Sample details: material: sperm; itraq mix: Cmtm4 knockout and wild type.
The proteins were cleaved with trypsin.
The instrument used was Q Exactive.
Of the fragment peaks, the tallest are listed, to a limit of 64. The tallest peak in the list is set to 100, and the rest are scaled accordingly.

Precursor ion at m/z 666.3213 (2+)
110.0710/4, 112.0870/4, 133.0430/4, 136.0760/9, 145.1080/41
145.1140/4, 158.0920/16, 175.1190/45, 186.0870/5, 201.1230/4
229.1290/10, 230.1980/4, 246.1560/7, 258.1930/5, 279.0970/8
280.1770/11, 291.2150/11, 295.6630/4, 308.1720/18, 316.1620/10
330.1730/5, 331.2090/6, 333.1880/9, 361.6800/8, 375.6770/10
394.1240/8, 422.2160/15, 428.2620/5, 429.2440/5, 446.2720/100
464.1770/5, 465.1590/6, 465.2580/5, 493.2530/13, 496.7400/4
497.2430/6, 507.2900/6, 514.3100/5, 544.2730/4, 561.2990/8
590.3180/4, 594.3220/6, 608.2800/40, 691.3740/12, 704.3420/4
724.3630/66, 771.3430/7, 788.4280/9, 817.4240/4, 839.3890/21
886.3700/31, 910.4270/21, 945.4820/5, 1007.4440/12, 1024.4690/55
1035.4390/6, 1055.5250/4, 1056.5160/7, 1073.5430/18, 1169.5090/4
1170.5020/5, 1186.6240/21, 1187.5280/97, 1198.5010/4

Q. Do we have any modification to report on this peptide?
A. Yes, the following: an iTRAQ 4-plex tag on the N-terminus.

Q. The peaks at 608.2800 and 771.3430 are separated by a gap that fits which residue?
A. Taking the difference yields 163.0630, in agreement with tyrosine (Y), residue mass 163.0633.

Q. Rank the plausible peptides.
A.
* (+144.10)-YNADYDLSAR (0.99)

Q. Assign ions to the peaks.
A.
- y1, 175.1190
- y2, 246.1560
- y3, 333.1880
- y4, 446.2720
- y5, 561.2990
- y6, 724.3630
- y7, 839.3890
- y8, 910.4270
- y9, 1024.4690
- b1, 308.1720
- b2, 422.2160
- b3, 493.2530
- b4, 608.2800
- b5, 771.3430
- b6, 886.3700
- y1-NH3, 158.0920
- y2-NH3, 229.1290
- y3-NH3, 316.1620
- y4-H2O, 428.2620
- y4-NH3, 429.2440
- y5-NH3, 544.2730
- y9-NH3, 1007.4440
- a1, 280.1770
- a3, 465.2580
- int. NA, 186.0870
- int. LS, 201.1230
- int. DY, 279.0970
- int. DYD, 394.1240
- int. NADY, 464.1770
- int. ADYD, 465.1590
- immonium R-NH3, 112.0870
- immonium Y, 136.0760
- tag ion, 145.1080

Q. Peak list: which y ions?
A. y1, y2, y3, y4, y5, y6, y7, y8 and y9.

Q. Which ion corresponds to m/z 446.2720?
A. That peak, m/z 446.2720, is y4: the last 4 residues (LSAR), charge 1+.